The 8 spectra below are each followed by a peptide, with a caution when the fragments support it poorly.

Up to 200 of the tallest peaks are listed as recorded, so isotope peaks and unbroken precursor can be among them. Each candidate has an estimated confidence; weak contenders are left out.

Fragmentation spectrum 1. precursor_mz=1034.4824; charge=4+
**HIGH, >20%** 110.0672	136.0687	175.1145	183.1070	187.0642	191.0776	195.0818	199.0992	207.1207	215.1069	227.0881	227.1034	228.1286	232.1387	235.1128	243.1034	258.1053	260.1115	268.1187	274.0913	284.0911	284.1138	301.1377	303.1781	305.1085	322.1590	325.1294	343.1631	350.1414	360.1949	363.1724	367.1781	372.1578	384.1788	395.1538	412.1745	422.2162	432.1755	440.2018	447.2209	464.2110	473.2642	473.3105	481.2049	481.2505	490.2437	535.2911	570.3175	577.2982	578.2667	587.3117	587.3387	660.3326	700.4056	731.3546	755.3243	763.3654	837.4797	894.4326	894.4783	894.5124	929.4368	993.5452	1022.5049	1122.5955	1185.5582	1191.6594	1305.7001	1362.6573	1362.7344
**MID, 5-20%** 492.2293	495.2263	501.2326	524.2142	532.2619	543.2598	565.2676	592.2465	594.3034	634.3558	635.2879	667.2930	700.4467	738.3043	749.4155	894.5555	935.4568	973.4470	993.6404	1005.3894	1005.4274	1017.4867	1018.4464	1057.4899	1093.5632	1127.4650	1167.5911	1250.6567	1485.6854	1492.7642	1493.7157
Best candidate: YWNQYPHQTLTASGEAVGLPEGQM(ox)GNS(ph)EVGHLNIGAGR
Confidence in the match: 0.40
Next best: YWNQYPHQT(ph)LTASGEAVGLPEGQM(ox)GNSEVGHLNIGAGR 0.35; YWNQYPHQTLT(ph)ASGEAVGLPEGQM(ox)GNSEVGHLNIGAGR 0.10; something unlisted 0.15
Same sequence; the site is what is uncertain.
Taxon: Bacillus subtilis
Observed mass: 4133.900 Da
Explained peaks for the leading candidate: y1 = 175.1145, y2 = 232.1387, y3 = 303.1781, y4 = 360.1949, y6 = 587.3117, y7 = 700.4056, y8 = 837.4797, y9 = 894.4783, y10 = 993.5452, y11 = 1122.5955, y22(3+) = 763.3654, b2 = 350.1414, b4 = 592.2465, b5 = 755.3243, b7(2+) = 495.2263, y14-98 = 1362.6573, y20-98(2+) = 1017.4867, y20-18(2+) = 1057.4899, b12-18 = 1485.6854, a2 = 322.1590

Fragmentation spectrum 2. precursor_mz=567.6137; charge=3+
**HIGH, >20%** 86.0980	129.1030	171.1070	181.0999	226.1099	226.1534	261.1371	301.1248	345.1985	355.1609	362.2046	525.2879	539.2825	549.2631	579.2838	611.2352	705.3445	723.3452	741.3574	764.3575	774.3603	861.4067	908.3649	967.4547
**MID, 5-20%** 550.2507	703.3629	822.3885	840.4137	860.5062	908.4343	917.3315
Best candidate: KPQENGSVPTNWESK
Confidence in the match: 0.90
Next best: none close
Modified residues: none
Precursor error: +1.6 ppm
Bonds covered: 5 of 14
Taxon: Bacillus subtilis
Observed mass: 1699.819 Da
Explained peaks: y4 = 549.2631, y6 = 764.3575, y7 = 861.4067, b2 = 226.1534, b7 = 741.3574, b8 = 840.4137, y1-18 = 129.1030, b5-18 = 579.2838, b7-18 = 723.3452, internal-PQE = 355.1609

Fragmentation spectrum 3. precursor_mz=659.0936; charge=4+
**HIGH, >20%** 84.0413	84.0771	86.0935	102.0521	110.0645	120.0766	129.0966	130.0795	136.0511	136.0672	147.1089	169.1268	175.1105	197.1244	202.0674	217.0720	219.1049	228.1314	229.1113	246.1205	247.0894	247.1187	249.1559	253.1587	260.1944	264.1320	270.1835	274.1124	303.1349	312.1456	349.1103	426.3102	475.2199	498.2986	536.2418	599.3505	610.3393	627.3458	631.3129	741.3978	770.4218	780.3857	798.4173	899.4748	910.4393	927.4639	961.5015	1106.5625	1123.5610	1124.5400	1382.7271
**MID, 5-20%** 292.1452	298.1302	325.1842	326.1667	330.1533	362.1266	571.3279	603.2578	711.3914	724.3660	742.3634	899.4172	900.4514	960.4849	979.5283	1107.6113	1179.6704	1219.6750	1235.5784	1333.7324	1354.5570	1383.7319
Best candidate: LRLDENGEPVQYISEYRPVDIK
Confidence in the match: 0.90
Next best: none close
Modified residues: none
Precursor error: -1.7 ppm
Bonds covered: 10 of 21
Taxon: Bacillus subtilis
Observed mass: 2632.345 Da
Explained peaks: y2 = 260.1944, y9 = 1106.5625, y10 = 1219.6750, y10(2+) = 610.3393, y11 = 1382.7271, b4 = 498.2986, b5 = 627.3458, b6 = 741.3978, b7 = 798.4173, b8 = 927.4639, b10 = 1123.5610, b6-17 = 724.3660, b7-18 = 780.3857, b8-17 = 910.4393, a5 = 599.3505, internal-PVQ = 325.1842, imm L/I = 86.0935, y11 iso1 = 1383.7319

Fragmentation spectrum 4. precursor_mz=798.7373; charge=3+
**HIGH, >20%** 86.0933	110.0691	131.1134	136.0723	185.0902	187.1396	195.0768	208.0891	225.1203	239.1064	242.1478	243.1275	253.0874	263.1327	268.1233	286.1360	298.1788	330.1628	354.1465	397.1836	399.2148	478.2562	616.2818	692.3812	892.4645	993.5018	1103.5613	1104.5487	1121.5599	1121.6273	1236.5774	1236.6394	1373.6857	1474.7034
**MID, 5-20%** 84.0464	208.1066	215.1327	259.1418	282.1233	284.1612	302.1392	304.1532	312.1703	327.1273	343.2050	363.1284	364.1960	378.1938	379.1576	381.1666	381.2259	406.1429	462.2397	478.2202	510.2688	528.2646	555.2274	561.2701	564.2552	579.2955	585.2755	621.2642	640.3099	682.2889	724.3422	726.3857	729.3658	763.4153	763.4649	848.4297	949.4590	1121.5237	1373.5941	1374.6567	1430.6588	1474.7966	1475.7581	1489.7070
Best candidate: LQTTTIYVTHDQTEALTMATR
Confidence in the match: 0.90
Next best: none close
Modified residues: none
Precursor error: +0.2 ppm
Bonds covered: 10 of 20
Taxon: Bacillus subtilis
Observed mass: 2393.190 Da
Explained peaks: y5 = 579.2955, y6 = 692.3812, y7 = 763.4153, y8 = 892.4645, y9 = 993.5018, y10 = 1121.5599, y11 = 1236.5774, y13 = 1474.7034, b2 = 242.1478, b3 = 343.2050, y2-17 = 259.1418, y10-18 = 1103.5613, y10-17 = 1104.5487, b2-17 = 225.1203, b5-17 = 528.2646, internal-TTT = 304.1532, imm H = 110.0691

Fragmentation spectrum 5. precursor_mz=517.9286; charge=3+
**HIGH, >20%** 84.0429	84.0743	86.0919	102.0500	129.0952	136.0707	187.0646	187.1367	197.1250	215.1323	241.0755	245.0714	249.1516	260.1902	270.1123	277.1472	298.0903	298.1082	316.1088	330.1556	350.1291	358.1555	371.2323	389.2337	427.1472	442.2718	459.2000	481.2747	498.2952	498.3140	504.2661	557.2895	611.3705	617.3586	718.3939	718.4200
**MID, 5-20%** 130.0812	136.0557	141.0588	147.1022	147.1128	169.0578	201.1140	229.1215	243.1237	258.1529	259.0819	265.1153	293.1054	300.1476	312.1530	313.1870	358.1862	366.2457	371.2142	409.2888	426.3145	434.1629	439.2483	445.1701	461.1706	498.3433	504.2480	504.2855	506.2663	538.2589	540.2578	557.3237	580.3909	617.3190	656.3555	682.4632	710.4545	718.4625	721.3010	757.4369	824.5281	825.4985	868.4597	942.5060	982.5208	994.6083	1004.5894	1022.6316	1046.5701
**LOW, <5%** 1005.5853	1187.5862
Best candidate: YLEGEEITIDELK
Confidence in the match: 0.90
Next best: none close
Modified residues: none
Precursor error: -4.9 ppm
Bonds covered: 6 of 12
Taxon: Bacillus subtilis
Observed mass: 1550.764 Da
Explained peaks: y1 = 147.1128, y3 = 389.2337, y4 = 504.2661, y5 = 617.3586, y6 = 718.3939, b6 = 721.3010, y3-18 = 371.2323, y8-18 = 942.5060, imm E-18 = 84.0429

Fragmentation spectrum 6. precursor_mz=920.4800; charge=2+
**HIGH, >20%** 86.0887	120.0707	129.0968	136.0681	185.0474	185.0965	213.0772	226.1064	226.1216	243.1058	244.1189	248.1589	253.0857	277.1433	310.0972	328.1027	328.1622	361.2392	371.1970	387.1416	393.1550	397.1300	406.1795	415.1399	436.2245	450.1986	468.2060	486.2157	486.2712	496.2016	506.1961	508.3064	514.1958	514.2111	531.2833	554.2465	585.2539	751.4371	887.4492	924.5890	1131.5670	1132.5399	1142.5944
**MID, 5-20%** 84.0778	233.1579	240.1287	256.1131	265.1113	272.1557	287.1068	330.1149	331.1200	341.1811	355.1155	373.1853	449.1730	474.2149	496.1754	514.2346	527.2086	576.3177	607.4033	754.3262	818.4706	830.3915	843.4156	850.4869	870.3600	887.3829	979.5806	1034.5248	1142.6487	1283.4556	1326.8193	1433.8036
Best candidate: (pyro)-QTDSVALYEVGSVFLTK
Confidence in the match: 0.99
Next best: none close
Modified residues: cyclisation to pyroglutamate on the N-terminus
Precursor error: +8.3 ppm
Bonds covered: 9 of 16
Taxon: Bacillus subtilis
Observed mass: 1838.945 Da
Explained peaks: y2 = 248.1589, y3 = 361.2392, y4 = 508.3064, y7 = 751.4371, y8 = 850.4869, y10 = 1142.5944, b4 = 415.1399, b5 = 514.2111, b6 = 585.2539, b3-18 = 310.0972, b4-18 = 397.1300, b5-18 = 496.2016, a5 = 486.2157

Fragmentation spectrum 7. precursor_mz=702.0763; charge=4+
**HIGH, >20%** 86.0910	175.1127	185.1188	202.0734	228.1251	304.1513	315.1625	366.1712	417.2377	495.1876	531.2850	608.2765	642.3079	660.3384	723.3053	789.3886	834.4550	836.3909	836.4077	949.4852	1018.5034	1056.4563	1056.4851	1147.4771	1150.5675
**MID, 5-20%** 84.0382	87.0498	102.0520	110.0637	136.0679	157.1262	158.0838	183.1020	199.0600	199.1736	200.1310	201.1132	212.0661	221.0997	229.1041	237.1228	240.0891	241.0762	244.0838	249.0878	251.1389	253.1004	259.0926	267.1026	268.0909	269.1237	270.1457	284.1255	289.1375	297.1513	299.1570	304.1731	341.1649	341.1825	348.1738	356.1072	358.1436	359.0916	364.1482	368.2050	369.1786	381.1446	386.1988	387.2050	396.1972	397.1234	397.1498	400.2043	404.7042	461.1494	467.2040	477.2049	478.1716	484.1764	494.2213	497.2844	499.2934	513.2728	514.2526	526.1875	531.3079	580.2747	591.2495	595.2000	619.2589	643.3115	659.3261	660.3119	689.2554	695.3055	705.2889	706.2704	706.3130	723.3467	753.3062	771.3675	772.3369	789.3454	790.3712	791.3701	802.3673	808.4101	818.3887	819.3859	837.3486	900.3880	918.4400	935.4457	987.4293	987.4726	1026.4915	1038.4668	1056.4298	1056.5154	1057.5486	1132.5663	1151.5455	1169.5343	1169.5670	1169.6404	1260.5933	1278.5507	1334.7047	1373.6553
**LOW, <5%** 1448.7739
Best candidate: NNEHLDILSNIAIIC(cam)S(ph)EEENIER
Confidence in the match: 0.98
Next best: none close
Modified residues: carbamidomethylation on C15 and phosphorylation on S16
Precursor error: +2.6 ppm
Bonds covered: 10 of 22
Taxon: Bacillus subtilis
Observed mass: 2804.276 Da
Explained peaks: y3 = 417.2377, y4 = 531.2850, y5 = 660.3384, y6 = 789.3886, b4 = 495.1876, b5 = 608.2765, b6 = 723.3053, b7 = 836.3909, b8 = 949.4852, b10 = 1150.5675, y4-18 = 513.2728, y4-17 = 514.2526, y5-18 = 642.3079, y6-18 = 771.3675, y6-17 = 772.3369, y8-98 = 987.4293, y8-98(2+) = 494.2213, y9-98 = 1147.4771, y11-98 = 1373.6553, y14-98(2+) = 836.4077, b2-17 = 212.0661, b4-17 = 478.1716, b5-17 = 591.2495, b6-18 = 705.2889, b6-17 = 706.2704, b7-18 = 818.3887, b9-18 = 1018.5034, b12-17(2+) = 659.3261, b16-18(2+) = 935.4457, internal-IIC(cam) = 387.2050, y5-18 iso1 = 643.3115

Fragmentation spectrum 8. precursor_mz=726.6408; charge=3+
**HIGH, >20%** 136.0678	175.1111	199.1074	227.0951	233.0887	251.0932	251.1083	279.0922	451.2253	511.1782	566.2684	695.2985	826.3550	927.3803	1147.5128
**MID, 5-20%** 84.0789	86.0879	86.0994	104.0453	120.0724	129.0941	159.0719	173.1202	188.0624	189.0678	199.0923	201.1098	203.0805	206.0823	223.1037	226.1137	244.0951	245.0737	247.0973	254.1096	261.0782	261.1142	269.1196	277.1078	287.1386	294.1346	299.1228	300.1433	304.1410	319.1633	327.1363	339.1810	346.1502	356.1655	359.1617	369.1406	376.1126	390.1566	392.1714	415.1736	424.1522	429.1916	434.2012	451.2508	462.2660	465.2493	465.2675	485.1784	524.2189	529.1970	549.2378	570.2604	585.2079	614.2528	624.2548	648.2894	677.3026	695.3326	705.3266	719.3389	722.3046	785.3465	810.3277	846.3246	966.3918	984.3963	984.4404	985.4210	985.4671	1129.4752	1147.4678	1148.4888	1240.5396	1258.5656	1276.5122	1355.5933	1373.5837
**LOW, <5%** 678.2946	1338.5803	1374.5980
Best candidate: DYYSIYPEYGTMEDFER
Confidence in the match: 0.99
Next best: none close
Modified residues: none
Precursor error: +3.2 ppm
Bonds covered: 10 of 16
Taxon: Bacillus subtilis
Observed mass: 2176.901 Da
Explained peaks: y3 = 451.2253, y3(2+) = 226.1137, y5 = 695.2985, y6 = 826.3550, y7 = 927.3803, y8 = 984.3963, y9 = 1147.4678, y10 = 1276.5122, y11 = 1373.5837, b2 = 279.0922, b4 = 529.1970, y2-17 = 287.1386, y3-17 = 434.2012, y4-17 = 549.2378, y8-18 = 966.3918, y9-18 = 1129.4752, y11-18(2+) = 678.2946, b3-18 = 424.1522, b4-18 = 511.1782, b5-18 = 624.2548, y11 iso1 = 1374.5980

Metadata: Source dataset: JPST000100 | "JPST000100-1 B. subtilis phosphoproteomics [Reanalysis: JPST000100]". This one is from Bacillus subtilis. Proteolysis: trypsin. The mass spectrometer used for acquisition was TripleTOF 5600.